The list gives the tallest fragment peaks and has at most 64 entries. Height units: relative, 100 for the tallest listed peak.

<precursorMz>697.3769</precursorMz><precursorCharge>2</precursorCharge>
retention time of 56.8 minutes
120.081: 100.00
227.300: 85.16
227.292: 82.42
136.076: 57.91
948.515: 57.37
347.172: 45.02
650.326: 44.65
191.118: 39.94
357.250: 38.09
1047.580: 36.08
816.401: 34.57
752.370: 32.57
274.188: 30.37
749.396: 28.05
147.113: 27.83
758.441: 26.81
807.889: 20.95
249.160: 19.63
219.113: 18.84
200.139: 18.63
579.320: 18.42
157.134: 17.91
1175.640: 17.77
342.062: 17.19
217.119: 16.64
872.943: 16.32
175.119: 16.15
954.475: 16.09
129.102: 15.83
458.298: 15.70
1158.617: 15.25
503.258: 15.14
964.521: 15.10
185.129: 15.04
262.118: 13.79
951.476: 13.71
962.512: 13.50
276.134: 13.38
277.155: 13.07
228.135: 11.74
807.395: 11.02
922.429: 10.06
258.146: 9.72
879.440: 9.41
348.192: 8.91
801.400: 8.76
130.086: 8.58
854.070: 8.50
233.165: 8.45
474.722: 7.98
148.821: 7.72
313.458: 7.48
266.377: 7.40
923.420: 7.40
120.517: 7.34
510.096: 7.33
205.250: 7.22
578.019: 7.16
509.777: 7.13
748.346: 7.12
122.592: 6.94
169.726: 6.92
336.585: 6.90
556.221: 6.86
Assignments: 147.113 -> y1 +K; 357.250 -> y3 +PL; 458.298 -> y4 +T; 758.441 -> y7 +SNV; 948.515 -> y8 +W(kyn); 1047.580 -> y9 +V; 1175.640 -> y10 +Q; 219.113 -> b2 +AF; 347.172 -> b3 +Q; 129.102 -> y1-H2O; 130.086 -> y1-NH3; 1158.617 -> y10-NH3; 579.320 -> y10-H2O++; 191.118 -> a2; 120.081 -> F immonium
Putative peptide: AFQVW(kyn)SNVTPLK (confidence 0.90)
Mods: oxidation to kynurenine on W5; Formula: C65H100N16O18; Calculated monoisotopic mass: 1392.7402 Da; Precursor error: -0.6 ppm; Explained intensity: 36%; Backbone bonds with an ion: 7 of 11; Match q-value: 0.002; From protein: Macrophage metalloelastase (MMP12, P39900); Organism: Homo sapiens; Neutral mass: 1392.739 Da; Order not shown by the fragments: A1-F2, S6-V8, P10-L11

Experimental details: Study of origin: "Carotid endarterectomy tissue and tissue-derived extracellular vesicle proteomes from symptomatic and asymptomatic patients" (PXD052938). Sample from Homo sapiens. Tissue was pulverised and extracted in RIPA buffer. EVs were isolated by collagenase digestion, size exclusion chromatography and density gradient ultracentrifugation. Digestion used the PreOmics iST kit (Lys-C/trypsin). Label-free LC-MS/MS was run on an Orbitrap Exploris 480. Digestion was done with trypsin. MS/MS on Orbitrap Exploris 480, fragmentation by HCD.